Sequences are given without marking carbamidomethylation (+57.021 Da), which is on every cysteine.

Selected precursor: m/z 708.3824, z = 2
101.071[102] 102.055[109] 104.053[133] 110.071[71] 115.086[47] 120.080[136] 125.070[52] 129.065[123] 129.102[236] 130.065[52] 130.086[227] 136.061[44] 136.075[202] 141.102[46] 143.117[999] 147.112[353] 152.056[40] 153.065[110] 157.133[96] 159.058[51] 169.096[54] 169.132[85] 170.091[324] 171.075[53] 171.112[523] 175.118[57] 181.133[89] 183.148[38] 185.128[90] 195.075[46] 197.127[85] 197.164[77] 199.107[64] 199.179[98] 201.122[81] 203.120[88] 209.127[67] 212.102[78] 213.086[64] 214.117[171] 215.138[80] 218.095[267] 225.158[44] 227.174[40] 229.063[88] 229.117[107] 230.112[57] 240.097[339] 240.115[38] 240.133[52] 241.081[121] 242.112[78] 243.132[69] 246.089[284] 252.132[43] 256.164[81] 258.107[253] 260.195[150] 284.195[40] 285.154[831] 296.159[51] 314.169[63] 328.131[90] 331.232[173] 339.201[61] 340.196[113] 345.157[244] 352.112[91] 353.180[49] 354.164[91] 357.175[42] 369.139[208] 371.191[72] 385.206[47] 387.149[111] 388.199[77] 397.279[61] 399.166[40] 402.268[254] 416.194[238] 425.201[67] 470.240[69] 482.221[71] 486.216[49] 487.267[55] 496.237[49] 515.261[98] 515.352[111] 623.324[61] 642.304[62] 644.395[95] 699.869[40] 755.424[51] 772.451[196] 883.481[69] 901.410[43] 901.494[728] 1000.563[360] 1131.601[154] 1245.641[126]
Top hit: AVNMVEQEIAAIK
Assignment confidence: 0.99
PTMs: none | Molecular formula: C61H106N16O20S | Precursor error: +0.9 ppm | Cleavages seen: 11 of 12 | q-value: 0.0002 | Neutral mass: 1414.750 Da
Annotation: 101.071 = immonium Q; 102.055 = immonium E; 104.053 = immonium M; 129.102 = y1-18; 130.086 = y1-17; 143.117 = a2; 147.112 = y1; 157.133 = internal IA-28; 171.112 = b2; 185.128 = internal IA; 201.122 = internal VE-28; 214.117 = internal VN; 215.138 = internal EI-28; 218.095 = internal NM-28; 229.117 = internal VE; 230.112 = internal EQ-28; 240.097 = internal EQ-18; 243.132 = internal EI; 246.089 = internal NM; 256.164 = internal IAA; 258.107 = internal EQ; 260.195 = y2; 285.154 = b3; 296.159 = internal EIA-18; 314.169 = internal EIA; 331.232 = y3; 345.157 = internal VNM; 353.180 = internal QEI-18; 357.175 = internal VEQ; 369.139 = internal EQE-18; 371.191 = internal QEI; 385.206 = internal EIAA; 387.149 = internal EQE; 388.199 = a4; 399.166 = b4-17; 402.268 = y4; 416.194 = b4; 486.216 = internal VEQE; 487.267 = a5; 515.261 = b5; 515.352 = y5; 623.324 = y11^2; 644.395 = y6; 699.869 = precursor-17^2; 755.424 = y7-17; 772.451 = y7; 883.481 = y8-18; 901.410 = b8; 901.494 = y8; 1000.563 = y9; 1131.601 = y10; 1245.641 = y11

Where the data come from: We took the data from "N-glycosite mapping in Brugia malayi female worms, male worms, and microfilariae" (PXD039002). The sample originates from Brugia malayi. Sample conditions: material: microfilariae; time: microfilariae; treatment: PNGase F deglycosylation in 18O water; extract: total tryptic peptides (no enrichment). Enzymatic digestion was performed using trypsin. Data were collected with HCD fragmentation on Q Exactive.